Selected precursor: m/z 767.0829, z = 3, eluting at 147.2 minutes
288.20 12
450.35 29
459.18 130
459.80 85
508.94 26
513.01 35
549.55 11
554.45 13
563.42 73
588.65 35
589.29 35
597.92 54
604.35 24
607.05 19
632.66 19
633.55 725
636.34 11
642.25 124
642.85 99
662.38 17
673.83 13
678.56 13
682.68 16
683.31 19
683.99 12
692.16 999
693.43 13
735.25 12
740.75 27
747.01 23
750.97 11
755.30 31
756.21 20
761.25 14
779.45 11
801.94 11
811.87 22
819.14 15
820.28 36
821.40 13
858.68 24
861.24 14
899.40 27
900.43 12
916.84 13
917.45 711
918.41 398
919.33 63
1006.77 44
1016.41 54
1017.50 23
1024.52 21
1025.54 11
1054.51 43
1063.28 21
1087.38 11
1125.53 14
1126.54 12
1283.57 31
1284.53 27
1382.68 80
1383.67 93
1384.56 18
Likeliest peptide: (+229.16)-LYIQNYTSAVPGTC(+57.02)LTIR
Confidence: confident, 99%
Alternative assignments: none found
Intensity explained: 74%
Source protein: Sorting nexin-27 (SNX27, Q96L92)
Residues: 341-358
Residues the ladder does not order: L1-Y6, T7-A9, G12-T16
Ion assignments: 820.28 = y7, 917.45 = y8, 459.18 = y8++, 1016.41 = y9, 508.94 = y9++, 1024.52 = b6, 1283.57 = b9, 642.25 = b9++, 1382.68 = b10, 692.16 = b10++, 1006.77 = b16++, 1063.28 = b17++, 633.55 = b9-H2O++, 821.40 = y7 isotope, 918.41 = y8 isotope, 1017.50 = y9 isotope, 1025.54 = b6 isotope, 1284.53 = b9 isotope

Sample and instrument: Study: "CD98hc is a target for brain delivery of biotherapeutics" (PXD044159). Origin (species): Homo sapiens. Proteolysis: trypsin. Acquired on Orbitrap Fusion with CID. Low-resolution MS/MS; allow 0.5 m/z on fragment masses.